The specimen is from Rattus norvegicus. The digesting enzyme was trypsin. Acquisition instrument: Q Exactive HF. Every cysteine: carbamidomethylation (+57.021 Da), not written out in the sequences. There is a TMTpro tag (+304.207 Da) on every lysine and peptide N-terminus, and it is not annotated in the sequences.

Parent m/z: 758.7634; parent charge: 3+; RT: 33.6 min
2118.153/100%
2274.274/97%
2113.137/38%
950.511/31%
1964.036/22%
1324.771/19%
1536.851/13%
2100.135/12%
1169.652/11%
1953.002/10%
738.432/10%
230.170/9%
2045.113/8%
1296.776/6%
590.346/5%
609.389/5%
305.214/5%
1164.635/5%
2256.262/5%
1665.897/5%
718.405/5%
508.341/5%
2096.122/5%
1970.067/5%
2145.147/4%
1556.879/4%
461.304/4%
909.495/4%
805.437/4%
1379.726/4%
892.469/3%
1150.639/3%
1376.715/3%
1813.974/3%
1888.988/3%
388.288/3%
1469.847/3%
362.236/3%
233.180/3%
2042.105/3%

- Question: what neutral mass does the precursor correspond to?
  Applying (m/z − 1.00728) × 3 yields 2273.268 Da.

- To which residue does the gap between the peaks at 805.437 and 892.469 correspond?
  The residue matching the gap of 87.032 is serine (S), residue mass 87.032.

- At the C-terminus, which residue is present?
  K = lysine.

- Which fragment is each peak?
  508.341 → y2 +GK
609.389 → y3 +T
738.432 → y4 +E
950.511 → y6 +PD
1469.847 → y8 +SK
1556.879 → y9 +S
1813.974 → y11 +EQ
362.236 → b1 +G
461.304 → b2 +V
590.346 → b3 +E
718.405 → b4 +Q
805.437 → b5 +S
892.469 → b6 +S
1324.771 → b7 +K
1536.851 → b9 +PD
1665.897 → b10 +E
1296.776 → a7
2274.274 → prec
305.214 → intact tag

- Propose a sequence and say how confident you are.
  GVEQSSKPDETGK
Estimated confidence: 99%
Close rivals: none

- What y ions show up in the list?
  y2, y3, y4, y6, y8, y9 and y11.

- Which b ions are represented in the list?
  b1, b2, b3, b4, b5, b6, b7, b9 and b10.

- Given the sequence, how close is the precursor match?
  The deviation from the calculated m/z of 758.7634 is 0.0 ppm.

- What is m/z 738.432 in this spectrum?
  The signal at m/z 738.432 is annotated y4: the last 4 residues (ETGK), charge 1+.